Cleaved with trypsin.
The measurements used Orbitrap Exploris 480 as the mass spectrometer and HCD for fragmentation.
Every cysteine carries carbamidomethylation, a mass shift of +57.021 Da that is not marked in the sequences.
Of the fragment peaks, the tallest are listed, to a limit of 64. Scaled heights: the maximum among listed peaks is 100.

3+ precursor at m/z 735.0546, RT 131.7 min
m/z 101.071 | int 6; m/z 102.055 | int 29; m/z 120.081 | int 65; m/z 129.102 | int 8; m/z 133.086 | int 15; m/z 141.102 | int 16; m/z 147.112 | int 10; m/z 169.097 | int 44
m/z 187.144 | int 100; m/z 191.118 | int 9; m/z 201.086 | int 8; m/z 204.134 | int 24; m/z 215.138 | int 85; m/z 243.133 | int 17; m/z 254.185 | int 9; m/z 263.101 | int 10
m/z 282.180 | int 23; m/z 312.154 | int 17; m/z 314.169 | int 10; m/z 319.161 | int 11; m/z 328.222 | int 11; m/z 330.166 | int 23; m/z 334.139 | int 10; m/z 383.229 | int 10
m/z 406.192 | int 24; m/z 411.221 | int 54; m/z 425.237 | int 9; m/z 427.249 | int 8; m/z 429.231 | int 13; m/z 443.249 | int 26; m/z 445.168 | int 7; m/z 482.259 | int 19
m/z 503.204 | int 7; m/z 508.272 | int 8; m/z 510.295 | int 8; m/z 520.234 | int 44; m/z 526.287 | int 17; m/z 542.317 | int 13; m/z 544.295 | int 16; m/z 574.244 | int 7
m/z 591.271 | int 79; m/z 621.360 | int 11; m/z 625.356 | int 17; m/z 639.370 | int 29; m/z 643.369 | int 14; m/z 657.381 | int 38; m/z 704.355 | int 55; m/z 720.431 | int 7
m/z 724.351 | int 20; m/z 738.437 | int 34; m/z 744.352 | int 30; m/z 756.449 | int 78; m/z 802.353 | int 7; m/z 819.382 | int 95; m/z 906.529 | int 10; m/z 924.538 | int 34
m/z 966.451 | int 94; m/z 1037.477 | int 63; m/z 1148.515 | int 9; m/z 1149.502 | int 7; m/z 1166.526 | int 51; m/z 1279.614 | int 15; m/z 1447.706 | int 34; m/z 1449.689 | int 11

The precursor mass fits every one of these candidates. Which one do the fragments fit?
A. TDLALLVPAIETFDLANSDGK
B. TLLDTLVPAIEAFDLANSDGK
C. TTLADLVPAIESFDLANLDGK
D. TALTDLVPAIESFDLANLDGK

B

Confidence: 99%
Peak annotations: 147.112 y1, 204.134 y2, 319.161 y3, 406.192 y4, 520.234 y5, 591.271 y6, 704.355 y7, 819.382 y8, 966.451 y9, 1166.526 y11, 1279.614 y12, 1447.706 y14, 724.351 y14^2, 215.138 b2, 328.222 b3, 443.249 b4, 544.295 b5, 657.381 b6, 756.449 b7, 924.538 b9, 129.102 y1-H2O, 503.204 y5-NH3, 574.244 y6-NH3, 802.353 y8-NH3, 1148.515 y11-H2O, 1149.502 y11-NH3, 425.237 b4-H2O, 526.287 b5-H2O, 639.370 b6-H2O, 738.437 b7-H2O, 906.529 b9-H2O, 187.144 a2, 141.102 internal-PA-CO, 169.097 internal-PA, 201.086 internal-EA, 243.133 internal-IE, 263.101 internal-FD, 282.180 internal-PAI, 312.154 internal-LDT-H2O, 314.169 internal-AIE, 330.166 internal-LDT, 334.139 internal-AFD, 411.221 internal-PAIE, 429.231 internal-DTLV, 482.259 internal-PAIEA, 102.055 immonium E, 120.081 immonium F